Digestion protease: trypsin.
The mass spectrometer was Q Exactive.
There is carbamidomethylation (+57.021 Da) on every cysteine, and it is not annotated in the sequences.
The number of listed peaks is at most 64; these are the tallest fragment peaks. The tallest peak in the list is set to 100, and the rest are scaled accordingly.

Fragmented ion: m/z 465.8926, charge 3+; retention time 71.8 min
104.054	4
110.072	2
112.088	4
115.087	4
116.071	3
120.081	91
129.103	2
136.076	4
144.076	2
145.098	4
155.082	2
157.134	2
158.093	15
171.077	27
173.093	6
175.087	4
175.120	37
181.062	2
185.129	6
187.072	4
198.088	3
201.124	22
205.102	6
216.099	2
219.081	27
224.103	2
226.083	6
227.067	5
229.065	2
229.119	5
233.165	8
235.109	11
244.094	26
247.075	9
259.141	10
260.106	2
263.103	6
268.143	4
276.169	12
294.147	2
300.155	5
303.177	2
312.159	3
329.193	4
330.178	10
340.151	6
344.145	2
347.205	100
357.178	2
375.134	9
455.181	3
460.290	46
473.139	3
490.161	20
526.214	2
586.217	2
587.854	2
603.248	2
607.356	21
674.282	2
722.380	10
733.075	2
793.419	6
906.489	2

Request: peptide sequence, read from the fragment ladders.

The precursor at m/z 465.8926 with charge 3+ has a neutral mass of 1394.656 Da.

Take water plus a proton (19.018) as the start and read the y series from the C-terminus:
y1 175.120: +156.102 = R
y2 276.169: +101.049 = T
y3 347.205: +71.036 = A
y4 460.290: +113.085 = L/I
y5 607.356: +147.066 = F
y6 722.380: +115.024 = D
y7 793.419: +71.039 = A
MH+ - last y ion: 602.24 = an unassigned stretch

b series from the N-terminal end, starting value H+ (1.007):
b2 247.075: +246.068 = a gap that could be D + M
b3 375.134: +128.059 = Q
b4 490.161: +115.027 = D
b5 603.248: +113.087 = L/I
b6 674.282: +71.034 = A

Sequence with mass gaps: [246.068 Da]QDLADFLATR. Any L could be I.

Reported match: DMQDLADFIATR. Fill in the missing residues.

246.068 = DM (calculated 246.067)
Whole peptide: calculated 1394.650 Da, measured 1394.656.

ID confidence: firm, 99%
Peaks accounted for: 104.054 = imm. M | 112.088 = imm. R-NH3 | 120.081 = imm. F | 145.098 = int AT-CO | 155.082 = int AT-H2O | 157.134 = int LA-CO | 158.093 = y1-NH3+ | 173.093 = int AT | 175.120 = y1+ | 185.129 = int LA | 187.072 = int AD | 201.124 = int DL-CO | 216.099 = int QD-CO | 219.081 = a2+ | 229.065 = b2-H2O+ | 229.119 = int DL | 235.109 = int DF-CO | 244.094 = int QD | 247.075 = b2+ | 259.141 = y2-NH3+ | 260.106 = int MQ | 263.103 = int DF | 276.169 = y2+ | 300.155 = int DLA | 329.193 = y3-H2O+ | 330.178 = y3-NH3+ | 347.205 = y3+ | 357.178 = int QDL | 375.134 = b3+ | 460.290 = y4+ | 473.139 = b4-NH3+ | 490.161 = b4+ | 586.217 = b5-NH3+ | 603.248 = b5+ | 607.356 = y5+ | 674.282 = b6+ | 722.380 = y6+ | 793.419 = y7+